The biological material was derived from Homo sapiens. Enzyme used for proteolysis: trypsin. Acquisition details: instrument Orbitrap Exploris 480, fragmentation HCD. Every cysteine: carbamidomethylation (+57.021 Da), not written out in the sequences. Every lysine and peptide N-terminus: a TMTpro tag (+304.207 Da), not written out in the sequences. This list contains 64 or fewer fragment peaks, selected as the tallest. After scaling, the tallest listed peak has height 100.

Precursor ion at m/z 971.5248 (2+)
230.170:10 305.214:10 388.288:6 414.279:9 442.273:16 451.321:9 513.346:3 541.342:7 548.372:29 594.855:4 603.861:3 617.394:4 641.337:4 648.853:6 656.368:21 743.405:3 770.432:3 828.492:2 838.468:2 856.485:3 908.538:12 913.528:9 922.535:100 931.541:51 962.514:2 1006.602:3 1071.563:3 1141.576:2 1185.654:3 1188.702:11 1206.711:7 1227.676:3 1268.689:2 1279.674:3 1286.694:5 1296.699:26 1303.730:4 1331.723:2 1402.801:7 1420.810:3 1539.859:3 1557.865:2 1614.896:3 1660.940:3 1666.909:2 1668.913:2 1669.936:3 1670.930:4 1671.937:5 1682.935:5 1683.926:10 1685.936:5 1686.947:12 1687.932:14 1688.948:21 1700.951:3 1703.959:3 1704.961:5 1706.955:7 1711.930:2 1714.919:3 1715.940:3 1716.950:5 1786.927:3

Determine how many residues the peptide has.
A total of 11 residues.

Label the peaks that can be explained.
y1 +K (451.321), y2 +P (548.372), b1 +H (442.273), b2 +V (541.342), b3 +D (656.368), b4 +S (743.405), b5 +L (856.485), b8 +SQR (1227.676), y3-H3PO4 (617.394), y8-H3PO4 (1188.702), y8-H3PO4^2+ (594.855), y9-H3PO4 (1303.730), y10-H3PO4 (1402.801), b5-H2O (838.468), b9-H3PO4 (1296.699), b9-H3PO4^2+ (648.853), a1 (414.279), a2 (513.346), a5 (828.492), precursor-H3PO4^2+ (922.535), precursor-H2O^2+ (962.514), tag ion (305.214)

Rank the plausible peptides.
HVDSLSQRS[Phospho]PK
Certainty: firm